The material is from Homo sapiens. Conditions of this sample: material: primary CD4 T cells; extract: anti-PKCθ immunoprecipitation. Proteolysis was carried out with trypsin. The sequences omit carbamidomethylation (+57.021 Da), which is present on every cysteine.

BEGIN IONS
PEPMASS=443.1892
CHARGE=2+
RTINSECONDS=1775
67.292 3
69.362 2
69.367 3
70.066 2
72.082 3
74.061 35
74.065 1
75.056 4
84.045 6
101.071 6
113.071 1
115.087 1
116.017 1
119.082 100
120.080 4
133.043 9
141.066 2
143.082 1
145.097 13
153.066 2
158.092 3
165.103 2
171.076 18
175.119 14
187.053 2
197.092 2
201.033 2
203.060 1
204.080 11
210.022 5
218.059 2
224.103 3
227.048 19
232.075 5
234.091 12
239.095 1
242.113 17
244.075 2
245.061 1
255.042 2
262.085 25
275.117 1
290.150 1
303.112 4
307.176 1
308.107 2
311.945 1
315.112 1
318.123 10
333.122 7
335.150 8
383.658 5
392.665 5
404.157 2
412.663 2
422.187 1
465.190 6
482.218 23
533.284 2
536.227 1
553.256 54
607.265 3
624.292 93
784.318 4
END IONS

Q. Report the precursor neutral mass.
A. From (m/z − 1.00728) × 2 we get 884.364 Da.

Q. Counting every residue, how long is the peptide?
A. A total of 7 residues.

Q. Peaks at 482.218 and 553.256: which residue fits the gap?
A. Gap of 71.038 observed, consistent with residue mass 71.037 for alanine (A).

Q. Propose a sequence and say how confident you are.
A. TCAAFCR
Confidence: 0.99

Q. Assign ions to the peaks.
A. a1 (74.061), internal-AA-CO (115.087), F immonium (120.080), C(cam) immonium (133.043), internal-AA (143.082), y1-NH3 (158.092), y1 (175.119), internal-CA-CO (204.080), internal-CA (232.075), a2 (234.091), b2-H2O (244.075), b2 (262.085), internal-AAF (290.150), internal-CAA (303.112), internal-FC (308.107), b3-H2O (315.112), y2-NH3 (318.123), b3 (333.122), y2 (335.150), y6^2+ (392.665), b4 (404.157), y3-NH3 (465.190), y3 (482.218), y4-NH3 (536.227), y4 (553.256), y5-NH3 (607.265), y5 (624.292), y6 (784.318)

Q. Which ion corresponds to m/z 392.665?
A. m/z 392.665 is y6^2+: the last 6 residues (CAAFCR), charge 2+.